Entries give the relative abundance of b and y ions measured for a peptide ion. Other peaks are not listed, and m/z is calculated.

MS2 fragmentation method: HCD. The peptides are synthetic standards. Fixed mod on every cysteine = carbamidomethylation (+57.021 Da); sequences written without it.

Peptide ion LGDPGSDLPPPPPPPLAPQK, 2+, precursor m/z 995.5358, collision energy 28
372.2242 13 y3
383.1925 2 b4
443.2613 2 y4
521.3082 9 y10(2+)
527.2460 3 b6
569.8346 5 y11(2+)
618.3610 42 y12(2+)
642.2729 13 b7
653.3981 2 y6
674.9030 1 y13(2+)
750.4509 4 y7
755.3570 100 b8
847.5036 18 y8
852.4098 11 b9
852.9696 19 y17(2+)
944.5564 19 y9
949.4625 3 b10
1041.6091 62 y10
1046.5153 3 b11
1138.6619 29 y11
1143.5681 1 b12
1235.7147 77 y12
1348.7987 5 y13
1463.8257 1 y14
1618.8475 2 b17

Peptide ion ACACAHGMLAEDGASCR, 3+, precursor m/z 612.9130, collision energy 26
175.1190 2 y1
232.0750 26 b2
303.1122 4 b3
333.1372 2 y6(2+)
335.1496 4 y2
364.6338 1 b7(2+)
397.6585 4 y7(2+)
422.1816 24 y3
430.1540 8 b8(2+)
433.1771 4 y8(2+)
486.6960 22 b9(2+)
489.7191 2 y9(2+)
493.2188 10 y4
522.2146 9 b10(2+)
550.2402 46 y5
586.7359 5 b11(2+)
644.2494 6 b12(2+)
652.2795 7 y12(2+)
665.2672 55 y6
671.2388 2 b6
672.7601 2 b13(2+)
687.7981 4 y13(2+)
728.2603 2 b7
767.8134 15 y14(2+)
794.3098 47 y7
803.3320 100 y15(2+)
859.3008 20 b8
865.3469 28 y8
883.3473 10 y16(2+)
972.3848 19 b9
978.4309 6 y9
1043.4220 16 b10
1166.4929 5 y11
1172.4646 1 b11

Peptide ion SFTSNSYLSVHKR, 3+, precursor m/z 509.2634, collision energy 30
175.1190 14 y1
220.6400 2 y3(2+)
235.1077 25 b2
270.1743 1 y4(2+)
303.2139 6 y2
313.6903 2 y5(2+)
336.1554 2 b3
370.2323 4 y6(2+)
440.2728 14 y3
451.7640 5 y7(2+)
495.2800 11 y8(2+)
539.3412 7 y4
552.3015 21 y9(2+)
595.8174 39 y10(2+)
626.3733 32 y5
646.3413 100 y11(2+)
719.8755 3 y12(2+)
739.4573 24 y6
902.5207 11 y7
989.5527 9 y8
1103.5956 3 y9

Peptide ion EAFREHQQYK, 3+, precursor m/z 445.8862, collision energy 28
147.1128 35 y1
201.0870 5 b2
310.1761 23 y2
352.1797 9 y5(2+)
385.6826 14 b6(2+)
416.7010 3 y6(2+)
438.2347 13 y3
449.7119 25 b7(2+)
494.7516 18 y7(2+)
504.2565 6 b4
513.7412 22 b8(2+)
566.2933 28 y4
568.2858 100 y8(2+)
595.2729 40 b9(2+)
603.8044 68 y9(2+)
633.2991 7 b5
703.3522 7 y5
770.3580 13 b6
832.3948 4 y6
898.4166 5 b7

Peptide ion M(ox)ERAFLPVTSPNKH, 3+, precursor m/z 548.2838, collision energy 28
156.0768 26 y1
248.1373 5 y4(2+)
284.1717 3 y2
291.6534 9 y5(2+)
326.1496 9 b5(2+)
342.1772 14 y6(2+)
382.6916 24 b6(2+)
398.2146 2 y3
431.2180 59 b7(2+)
440.2378 78 y8(2+)
480.7522 7 b8(2+)
495.2674 31 y4
496.7798 3 y9(2+)
504.2235 2 b4
531.2761 5 b9(2+)
582.2994 21 y5
651.2919 40 b5
683.3471 59 y6
764.3760 100 b6
782.4155 12 y7
879.4683 24 y8
960.4971 9 b8

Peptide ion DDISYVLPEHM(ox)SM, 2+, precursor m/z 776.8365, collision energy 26
150.0583 7 y1
231.0612 6 b2
344.1452 17 b3
384.1258 1 y3
431.1772 13 b4
521.1847 8 y4
594.2406 8 b5
650.2272 2 y5
693.3090 24 b6
747.2800 100 y6
806.3931 7 b7
860.3641 58 y7
959.4325 32 y8
1122.4958 14 y9
1209.5278 15 y10